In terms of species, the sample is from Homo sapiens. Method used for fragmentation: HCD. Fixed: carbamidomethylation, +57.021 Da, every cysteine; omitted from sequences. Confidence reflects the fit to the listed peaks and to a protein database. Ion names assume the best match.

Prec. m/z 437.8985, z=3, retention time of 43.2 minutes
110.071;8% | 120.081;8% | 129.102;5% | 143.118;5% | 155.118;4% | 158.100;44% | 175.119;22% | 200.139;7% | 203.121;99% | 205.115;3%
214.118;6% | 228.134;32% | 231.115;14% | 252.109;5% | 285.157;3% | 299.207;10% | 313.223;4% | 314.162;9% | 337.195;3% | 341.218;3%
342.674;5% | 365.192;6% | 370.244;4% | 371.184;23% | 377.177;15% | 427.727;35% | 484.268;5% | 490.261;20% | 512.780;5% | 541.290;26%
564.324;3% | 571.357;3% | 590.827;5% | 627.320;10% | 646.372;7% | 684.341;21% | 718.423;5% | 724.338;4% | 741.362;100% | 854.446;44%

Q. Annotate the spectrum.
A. {"175.119": "y1+ +R", "377.177": "y3+ +SD", "490.261": "y4+ +L", "627.320": "y5+ +H", "314.162": "y5++", "684.341": "y6+ +G", "342.674": "y6++", "741.362": "y7+ +G", "371.184": "y7++", "854.446": "y8+ +L", "427.727": "y8++", "484.268": "y9++ +I", "512.780": "y10++ +G", "541.290": "y11++ +G", "590.827": "y12++ +V", "231.115": "b2+ +MV", "724.338": "y7-NH3+", "203.121": "a2+", "214.118": "int(VGG)", "228.134": "int(GGI)", "252.109": "int(GGH)", "341.218": "int(GGIL)", "365.192": "int(LGGH)", "110.071": "Imm-H"}

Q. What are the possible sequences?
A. MVGGILGGHLSDR (0.99)

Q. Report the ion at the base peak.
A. Peak m/z 741.362 -> y7+: the last 7 residues (GGHLSDR), charge 1+.